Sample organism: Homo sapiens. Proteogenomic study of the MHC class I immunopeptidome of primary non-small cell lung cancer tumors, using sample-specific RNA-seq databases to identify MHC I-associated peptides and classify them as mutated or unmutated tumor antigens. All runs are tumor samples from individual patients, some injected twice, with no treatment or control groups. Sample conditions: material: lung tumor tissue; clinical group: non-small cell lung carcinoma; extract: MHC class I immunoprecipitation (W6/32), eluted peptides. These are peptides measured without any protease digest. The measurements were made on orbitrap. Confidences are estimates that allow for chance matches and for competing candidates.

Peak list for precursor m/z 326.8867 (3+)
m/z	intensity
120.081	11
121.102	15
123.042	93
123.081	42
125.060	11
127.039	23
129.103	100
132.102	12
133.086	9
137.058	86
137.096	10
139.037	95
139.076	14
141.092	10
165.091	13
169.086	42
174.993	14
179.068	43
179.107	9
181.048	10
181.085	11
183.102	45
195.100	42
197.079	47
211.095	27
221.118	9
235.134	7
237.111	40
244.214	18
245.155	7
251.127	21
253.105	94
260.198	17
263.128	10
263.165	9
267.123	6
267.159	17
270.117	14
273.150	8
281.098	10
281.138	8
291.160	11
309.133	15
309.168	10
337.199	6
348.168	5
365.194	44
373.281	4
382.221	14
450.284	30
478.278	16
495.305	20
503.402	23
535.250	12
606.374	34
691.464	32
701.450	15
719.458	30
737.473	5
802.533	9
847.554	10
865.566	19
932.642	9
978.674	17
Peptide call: [Gln->pyro-Glu]-QPRIKLKL
Match probability: 0.99
Chemical formula: C46H83N13O10
Error: -0.3 ppm
Intensity explained: 20%
Backbone bonds with an ion: 5 of 7
Protein match: Death-associated protein kinase 1 (DAPK1, P53355)
Position in protein: 685-692
Fragment annotation: y1 at 132.102, b3++ at 183.102, y2 at 260.198, a3 at 337.199, b3-NH3 at 348.168, b3 at 365.194, y3 at 373.281, a4 at 450.284, b4 at 478.278, b5 at 606.374, a6 at 691.464, b6-H2O at 701.450, b6 at 719.458, b7 at 847.554